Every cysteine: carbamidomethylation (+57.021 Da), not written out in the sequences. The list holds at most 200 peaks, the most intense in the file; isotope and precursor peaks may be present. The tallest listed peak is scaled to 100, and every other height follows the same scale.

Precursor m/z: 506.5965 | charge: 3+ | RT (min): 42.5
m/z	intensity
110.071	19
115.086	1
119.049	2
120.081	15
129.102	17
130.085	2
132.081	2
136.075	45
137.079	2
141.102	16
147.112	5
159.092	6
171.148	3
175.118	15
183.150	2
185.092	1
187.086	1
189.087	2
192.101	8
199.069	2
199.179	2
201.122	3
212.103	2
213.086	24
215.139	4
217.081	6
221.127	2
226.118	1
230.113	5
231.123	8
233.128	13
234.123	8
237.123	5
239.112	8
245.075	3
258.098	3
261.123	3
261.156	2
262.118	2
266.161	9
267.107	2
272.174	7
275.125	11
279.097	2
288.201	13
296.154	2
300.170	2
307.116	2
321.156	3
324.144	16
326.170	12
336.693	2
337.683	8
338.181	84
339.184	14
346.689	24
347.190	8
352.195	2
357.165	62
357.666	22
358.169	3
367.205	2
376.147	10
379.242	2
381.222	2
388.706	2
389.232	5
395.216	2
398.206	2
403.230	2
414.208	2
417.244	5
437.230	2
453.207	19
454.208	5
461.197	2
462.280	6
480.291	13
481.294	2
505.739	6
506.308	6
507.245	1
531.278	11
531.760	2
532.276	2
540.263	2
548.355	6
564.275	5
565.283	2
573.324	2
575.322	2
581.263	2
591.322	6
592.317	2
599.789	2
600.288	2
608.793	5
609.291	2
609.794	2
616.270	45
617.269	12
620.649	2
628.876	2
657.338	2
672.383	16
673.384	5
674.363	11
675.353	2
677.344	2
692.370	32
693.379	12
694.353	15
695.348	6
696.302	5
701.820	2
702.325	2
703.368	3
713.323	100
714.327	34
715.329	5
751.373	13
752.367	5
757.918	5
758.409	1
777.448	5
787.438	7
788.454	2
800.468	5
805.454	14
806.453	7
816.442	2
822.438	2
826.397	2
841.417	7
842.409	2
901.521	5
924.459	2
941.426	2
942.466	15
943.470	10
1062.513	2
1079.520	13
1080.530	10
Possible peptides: {"KHTLPDLPYDYR": "near certain"}
Modified residues: none | Calculated monoisotopic mass: 1516.7674 Da | Explained intensity: 62% | Cleavages seen: 10 of 11 | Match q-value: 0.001 | Taxon: Nasonia vitripennis | Order taken from the database: K1-H2
Peak annotations: 110.071 immonium H | 136.075 immonium Y | 137.079 immonium Y M+1 | 175.118 y1 | 185.092 int. PD-CO | 213.086 int. PD | 215.139 int. TL | 233.128 int. PY-CO | 239.112 int. HT | 261.123 int. PY | 266.161 b2 | 279.097 int. YD | 321.156 y2-NH3 | 326.170 int. LPD | 337.683 b6-H2O^2 | 338.181 y2 | 339.184 y2 M+1 | 346.689 b6^2 | 347.190 b6^2 M+1 | 352.195 int. HTL | 357.165 y5^2 | 357.666 y5^2 M+1 | 358.169 y5^2 M+2 | 367.205 b3 | 376.147 int. PYD | 403.230 b7^2 | 453.207 y3 | 454.208 y3 M+1 | 462.280 b4-H2O | 480.291 b4 | 481.294 b4 M+1 | 616.270 y4 | 617.269 y4 M+1 | 674.363 b6-H2O | 692.370 b6 | 693.379 b6 M+1 | 696.302 y5-NH3 | 713.323 y5 | 714.327 y5 M+1 | 715.329 y5 M+2 | 787.438 b7-H2O | 805.454 b7 | 806.453 b7 M+1 | 941.426 y7

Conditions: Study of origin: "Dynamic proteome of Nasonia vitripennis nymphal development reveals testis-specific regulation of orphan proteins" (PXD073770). Sample from Nasonia vitripennis. For digestion, trypsin was used. Instrument | Q Exactive HF.